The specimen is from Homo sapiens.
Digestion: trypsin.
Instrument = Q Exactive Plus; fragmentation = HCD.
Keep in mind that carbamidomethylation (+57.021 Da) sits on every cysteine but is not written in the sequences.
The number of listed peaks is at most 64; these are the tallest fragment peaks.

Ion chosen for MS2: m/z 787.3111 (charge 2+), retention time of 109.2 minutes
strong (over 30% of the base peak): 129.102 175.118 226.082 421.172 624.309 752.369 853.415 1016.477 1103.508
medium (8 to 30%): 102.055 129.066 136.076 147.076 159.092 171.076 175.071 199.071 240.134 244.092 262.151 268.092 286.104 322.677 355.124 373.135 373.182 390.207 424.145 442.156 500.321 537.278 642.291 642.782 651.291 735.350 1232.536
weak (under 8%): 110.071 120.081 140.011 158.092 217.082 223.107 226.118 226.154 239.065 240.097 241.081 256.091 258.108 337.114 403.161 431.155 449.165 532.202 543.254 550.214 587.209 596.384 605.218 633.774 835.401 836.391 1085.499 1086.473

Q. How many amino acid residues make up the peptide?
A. The peptide is 13 residues long.

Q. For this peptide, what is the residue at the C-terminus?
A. R, that is, arginine.

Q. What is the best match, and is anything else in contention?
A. SSS[Phospho]ESYTQSFQSR [very strong]

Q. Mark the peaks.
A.
imm. E: 102.06
imm. F: 120.08
imm. Y: 136.08
a2: 147.08
y1-NH3: 158.09
b2: 175.07
y1: 175.12
internal ES-H2O: 199.07
internal ES: 217.08
b3-H3PO4: 244.09
y2: 262.15
b4-H3PO4: 373.14
y3-NH3: 373.18
y3: 390.21
y4: 537.28
y9-H2O^2+: 543.25
y5: 624.31
y11-H3PO4^2+: 651.29
y6: 752.37
y7-H2O: 835.40
y7-NH3: 836.39
y7: 853.42
y8: 1016.48
y9-H2O: 1085.50
y9-NH3: 1086.47
y9: 1103.51

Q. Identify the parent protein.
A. Phosphatidylinositol 4-kinase type 2-alpha (PI4K2A, Q9BTU6), residues 460 to 472.

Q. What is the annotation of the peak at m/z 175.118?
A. mz=175.118; ion=y1; description=the last residue (R), charge 1+

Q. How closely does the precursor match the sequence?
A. Error in ppm: -1.1 (calculated m/z 787.3119).